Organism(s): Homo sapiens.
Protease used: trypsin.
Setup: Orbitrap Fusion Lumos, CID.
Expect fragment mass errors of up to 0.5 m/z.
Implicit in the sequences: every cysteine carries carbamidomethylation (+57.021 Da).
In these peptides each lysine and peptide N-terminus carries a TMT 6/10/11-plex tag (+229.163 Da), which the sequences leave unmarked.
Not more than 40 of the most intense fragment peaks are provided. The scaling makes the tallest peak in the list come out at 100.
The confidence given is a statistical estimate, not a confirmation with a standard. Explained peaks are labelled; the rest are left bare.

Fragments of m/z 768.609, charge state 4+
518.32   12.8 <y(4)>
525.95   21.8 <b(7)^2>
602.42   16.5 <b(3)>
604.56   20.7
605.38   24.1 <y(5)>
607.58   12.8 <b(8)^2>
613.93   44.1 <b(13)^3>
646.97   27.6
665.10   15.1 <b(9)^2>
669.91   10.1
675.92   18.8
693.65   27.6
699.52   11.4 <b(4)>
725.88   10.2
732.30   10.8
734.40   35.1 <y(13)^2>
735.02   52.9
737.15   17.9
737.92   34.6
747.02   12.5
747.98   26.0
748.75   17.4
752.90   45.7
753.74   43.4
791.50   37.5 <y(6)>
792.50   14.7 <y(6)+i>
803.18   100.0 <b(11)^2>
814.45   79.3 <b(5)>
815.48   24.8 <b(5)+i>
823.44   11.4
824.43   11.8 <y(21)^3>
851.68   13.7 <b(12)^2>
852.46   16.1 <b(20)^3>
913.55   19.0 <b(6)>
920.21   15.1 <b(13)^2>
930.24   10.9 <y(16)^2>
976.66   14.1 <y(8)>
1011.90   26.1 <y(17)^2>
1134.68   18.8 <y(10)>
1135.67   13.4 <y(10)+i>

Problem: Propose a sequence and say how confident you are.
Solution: DQEPDVHYDFEPHVSANAWSPVM(ox)R 99%